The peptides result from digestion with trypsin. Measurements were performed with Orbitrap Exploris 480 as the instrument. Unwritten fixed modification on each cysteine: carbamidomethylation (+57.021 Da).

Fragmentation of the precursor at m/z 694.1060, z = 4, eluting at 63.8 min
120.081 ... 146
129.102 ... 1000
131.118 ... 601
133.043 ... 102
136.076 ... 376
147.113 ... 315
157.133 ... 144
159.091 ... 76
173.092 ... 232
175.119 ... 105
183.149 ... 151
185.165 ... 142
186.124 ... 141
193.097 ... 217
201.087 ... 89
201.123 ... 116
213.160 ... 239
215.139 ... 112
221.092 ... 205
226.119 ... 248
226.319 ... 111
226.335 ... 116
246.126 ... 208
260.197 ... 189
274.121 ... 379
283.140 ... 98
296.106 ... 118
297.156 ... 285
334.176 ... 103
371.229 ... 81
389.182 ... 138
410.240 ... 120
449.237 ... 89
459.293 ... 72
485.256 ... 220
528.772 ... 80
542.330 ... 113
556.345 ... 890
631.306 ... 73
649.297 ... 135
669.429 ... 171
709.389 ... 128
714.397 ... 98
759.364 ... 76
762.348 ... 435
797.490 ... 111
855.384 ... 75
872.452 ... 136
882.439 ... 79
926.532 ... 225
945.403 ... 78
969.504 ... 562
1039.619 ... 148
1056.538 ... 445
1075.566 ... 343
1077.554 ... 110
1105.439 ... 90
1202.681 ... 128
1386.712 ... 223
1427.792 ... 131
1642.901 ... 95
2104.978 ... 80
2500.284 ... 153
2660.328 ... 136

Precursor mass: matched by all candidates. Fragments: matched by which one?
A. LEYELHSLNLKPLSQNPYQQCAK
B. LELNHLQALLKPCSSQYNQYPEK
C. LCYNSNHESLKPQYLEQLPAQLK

C (LCYNSNHESLKPQYLEQLPAQLK). The b and y ion matches total 2 for A, 2 for B and 16 for C.

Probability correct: 99%
Identified fragments:
129.102	y1-H2O
133.043	immonium C(cam)
136.076	immonium Y
147.113	y1
246.126	a2
260.197	y2
274.121	b2
297.156	int. PAQ
371.229	y3-NH3
389.182	int. PQY
410.240	int. QLPA
459.293	y4
556.345	y5
631.306	int. PQYLE
669.429	y6
714.397	y12²⁺
759.364	int. PQYLEQ
797.490	y7
926.532	y8
1039.619	y9
1105.439	b9
1202.681	y10
1427.792	y12
2104.978	b17
2500.284	y21
2660.328	y22